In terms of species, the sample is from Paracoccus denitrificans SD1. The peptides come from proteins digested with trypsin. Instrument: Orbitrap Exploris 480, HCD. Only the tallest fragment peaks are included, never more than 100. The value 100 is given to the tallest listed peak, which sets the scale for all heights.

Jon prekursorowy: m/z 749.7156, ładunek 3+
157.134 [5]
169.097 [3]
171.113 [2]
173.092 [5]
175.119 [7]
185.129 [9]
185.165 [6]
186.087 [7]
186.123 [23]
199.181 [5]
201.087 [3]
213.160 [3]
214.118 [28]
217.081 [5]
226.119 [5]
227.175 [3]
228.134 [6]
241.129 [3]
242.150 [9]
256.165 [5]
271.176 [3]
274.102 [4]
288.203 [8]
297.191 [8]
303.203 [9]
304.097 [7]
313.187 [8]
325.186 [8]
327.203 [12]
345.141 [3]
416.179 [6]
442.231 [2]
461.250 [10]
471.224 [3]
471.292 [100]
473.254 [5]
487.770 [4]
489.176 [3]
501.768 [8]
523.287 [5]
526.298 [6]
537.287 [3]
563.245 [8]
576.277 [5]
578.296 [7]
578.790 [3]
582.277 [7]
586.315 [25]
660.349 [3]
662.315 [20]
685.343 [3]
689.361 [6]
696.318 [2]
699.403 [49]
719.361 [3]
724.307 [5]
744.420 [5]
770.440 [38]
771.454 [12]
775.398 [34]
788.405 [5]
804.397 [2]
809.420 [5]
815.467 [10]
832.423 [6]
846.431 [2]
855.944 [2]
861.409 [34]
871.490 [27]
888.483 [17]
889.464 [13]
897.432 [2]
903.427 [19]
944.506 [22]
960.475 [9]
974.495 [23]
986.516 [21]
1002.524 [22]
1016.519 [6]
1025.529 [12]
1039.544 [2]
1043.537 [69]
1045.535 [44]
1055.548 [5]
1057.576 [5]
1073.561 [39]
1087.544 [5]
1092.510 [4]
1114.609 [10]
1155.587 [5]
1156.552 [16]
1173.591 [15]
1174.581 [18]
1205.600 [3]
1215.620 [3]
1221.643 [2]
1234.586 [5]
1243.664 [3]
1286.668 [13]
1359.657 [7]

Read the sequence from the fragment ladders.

Taking the precursor at m/z 749.7156 with its charge of 3+, we get a neutral mass of 2246.125 Da.

y ladder (C-terminus first), start = water + proton (19.018):
y ion 303.203: +284.185 = maybe K + R; order not shown
y ion 471.292: +168.089 = maybe A + P; order not shown
y ion 586.315: +115.023 = D
y ion 699.403: +113.088 = L/I
y ion 770.440: +71.037 = A
y ion 871.490: +101.050 = T
y ion 986.516: +115.026 = D
y ion 1043.537: +57.021 = G
y ion 1174.581: +131.044 = M
y ion 1359.657: +185.076 = maybe A + N, or G + Q; order not shown
Between the last y ion and the whole peptide (MH+): 887.48 = a gap, not read here

b ladder as read from the N-terminus, with a proton (1.007) as the base:
b ion 416.179: +415.172 = a gap, not read here
b ion 563.245: +147.066 = F
b ion 662.315: +99.070 = V
b ion 775.398: +113.083 = L/I
b ion 888.483: +113.085 = L/I
b ion 1002.524: +114.041 = possibly N, or G + G
b ion 1073.561: +71.037 = A

These steps get as far as [415.172]FVLL[114.041]AMGDTALD[168.089][284.185], leaving the gaps open. Read L as L or I.

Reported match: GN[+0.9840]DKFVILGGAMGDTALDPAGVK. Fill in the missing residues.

Gap 415.172 -> GN[+0.9840]DK (415.170)
Gap 114.041 -> GG (114.043)
Gap 168.089 -> PA (168.090)
Gap 284.185 -> GVK (284.185)
Calculated mass 2246.125 Da; observed 2246.125 Da.

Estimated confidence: almost certain
Fragment annotation: 471.29 (y5); 1043.54 (y11); 699.40 (y7); 1073.56 (b11); 770.44 (y8); 775.40 (b7); 871.49 (y9); 586.32 (y6); 1002.52 (b10); 986.52 (y10); 662.32 (b6); 1174.58 (y12); 888.48 (b8); 1025.53 (y11-H2O); 185.13 (int AL); 303.20 (y3); 325.19 (int PAGV); 563.25 (b5); 501.77 (b10²⁺); 304.10 (int MGD); 186.09 (int GGA); 1359.66 (y15); 416.18 (b4); 228.13 (int LGG); 185.17 (int VI-CO); 473.25 (b9²⁺); 199.18 (int IL-CO); 173.09 (int TA); 217.08 (int DT); 157.13 (int AL-CO); 1055.55 (b11-H2O); 226.12 (int PAG); 274.10 (int GDT); 227.18 (int IL); 169.10 (int PA); 213.16 (int VI); 578.79 (y12-H2O²⁺); 345.14 (int GDTA); 537.29 (b11²⁺); 171.11 (int LG)